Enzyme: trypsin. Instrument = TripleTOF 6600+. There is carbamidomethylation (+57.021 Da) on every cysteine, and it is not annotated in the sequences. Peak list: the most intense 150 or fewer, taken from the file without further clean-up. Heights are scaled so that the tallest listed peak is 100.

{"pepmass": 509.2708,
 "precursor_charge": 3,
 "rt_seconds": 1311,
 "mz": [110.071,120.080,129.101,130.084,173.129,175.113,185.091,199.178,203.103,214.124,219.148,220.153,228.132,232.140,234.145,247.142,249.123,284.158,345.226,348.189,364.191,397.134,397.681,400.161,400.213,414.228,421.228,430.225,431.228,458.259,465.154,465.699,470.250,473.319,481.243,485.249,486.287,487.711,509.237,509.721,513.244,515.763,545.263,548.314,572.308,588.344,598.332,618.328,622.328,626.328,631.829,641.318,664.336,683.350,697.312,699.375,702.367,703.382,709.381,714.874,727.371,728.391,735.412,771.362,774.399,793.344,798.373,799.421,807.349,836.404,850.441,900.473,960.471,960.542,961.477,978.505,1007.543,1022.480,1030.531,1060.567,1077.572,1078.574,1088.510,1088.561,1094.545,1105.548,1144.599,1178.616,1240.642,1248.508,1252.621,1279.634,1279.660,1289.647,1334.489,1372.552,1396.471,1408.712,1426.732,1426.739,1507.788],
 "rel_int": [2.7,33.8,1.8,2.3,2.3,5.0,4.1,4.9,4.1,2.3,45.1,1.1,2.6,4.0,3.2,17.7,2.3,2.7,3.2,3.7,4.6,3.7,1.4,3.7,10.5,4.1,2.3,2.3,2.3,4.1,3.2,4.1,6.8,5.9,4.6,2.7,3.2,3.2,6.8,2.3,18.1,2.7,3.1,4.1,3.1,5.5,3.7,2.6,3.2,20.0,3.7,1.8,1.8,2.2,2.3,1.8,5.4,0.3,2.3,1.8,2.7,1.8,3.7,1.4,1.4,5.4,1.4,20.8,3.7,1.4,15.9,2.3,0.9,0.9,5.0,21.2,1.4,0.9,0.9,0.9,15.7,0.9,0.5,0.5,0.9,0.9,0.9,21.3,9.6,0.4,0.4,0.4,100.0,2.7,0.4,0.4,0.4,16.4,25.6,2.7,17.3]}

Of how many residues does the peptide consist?
Number of residues: 13.

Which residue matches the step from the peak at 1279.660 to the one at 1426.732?
The difference is 147.072, which corresponds to phenylalanine (F), residue mass 147.068.

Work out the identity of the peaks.
232.140 y2 +GR | 345.226 y3 +L | 473.319 y4 +K | 588.344 y5 +D | 735.412 y6 +F | 850.441 y7 +D | 978.505 y8 +Q | 1077.572 y9 +V | 1178.616 y10 +T | 1279.660 y11 +T | 1426.732 y12 +F | 247.142 b2 +VF | 348.189 b3 +T | 548.314 b5 +TV | 960.471 y8-H2O | 961.477 y8-NH3 | 481.243 y8-NH3 2+ | 631.829 y11-NH3 2+ | 1408.712 y12-H2O | 431.228 b4-H2O | 219.148 a2 | 185.091 int(TT-H2O) | 203.103 int(TT) | 228.132 int(VQ) | 249.123 int(FT) | 120.080 Imm-F | 220.153 a2 13C | 1078.574 y9 13C

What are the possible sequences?
VFTTVQDFDKLGR
P(correct): 0.99